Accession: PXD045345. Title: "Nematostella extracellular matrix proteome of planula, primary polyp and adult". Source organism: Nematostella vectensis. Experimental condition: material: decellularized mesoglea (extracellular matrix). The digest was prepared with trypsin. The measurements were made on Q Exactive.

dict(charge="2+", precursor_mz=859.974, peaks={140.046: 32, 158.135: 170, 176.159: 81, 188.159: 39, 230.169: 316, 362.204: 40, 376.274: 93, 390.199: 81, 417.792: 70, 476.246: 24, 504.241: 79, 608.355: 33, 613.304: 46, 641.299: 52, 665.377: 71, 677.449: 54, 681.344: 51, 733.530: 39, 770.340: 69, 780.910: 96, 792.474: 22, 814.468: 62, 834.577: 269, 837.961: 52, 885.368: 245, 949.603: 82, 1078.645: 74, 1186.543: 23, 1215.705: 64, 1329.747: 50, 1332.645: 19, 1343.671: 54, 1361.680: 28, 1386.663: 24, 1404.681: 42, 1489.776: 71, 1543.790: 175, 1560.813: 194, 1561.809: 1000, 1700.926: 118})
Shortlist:
- [+229.1629]-C[+57.0215]NHEDTK[+229.1629]K[+229.1629] - 99%
Mods: a TMT 6/10/11-plex tag on the N-terminus, carbamidomethylation on C1, a TMT 6/10/11-plex tag on K7 and a TMT 6/10/11-plex tag on K8; Calculated monoisotopic mass: 1717.9390 Da; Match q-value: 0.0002; Protein match: RNA-binding protein RO60 (NEMVEDRAFT_v1g199545, A7RN19); Taxon: Nematostella vectensis; Order taken from the database: none
Fragment assignments:
| m/z | ion |
|---|---|
| 376.27 | y1 |
| 733.53 | y2 |
| 834.58 | y3 |
| 949.60 | y4 |
| 1078.65 | y5 |
| 1215.71 | y6 |
| 608.36 | y6(2+) |
| 1329.75 | y7 |
| 665.38 | y7(2+) |
| 390.20 | b1 |
| 504.24 | b2 |
| 641.30 | b3 |
| 770.34 | b4 |
| 885.37 | b5 |
| 1343.67 | b7 |
| 362.20 | a1 |
| 476.25 | a2 |
| 613.30 | a3 |
| 230.17 | tag ion |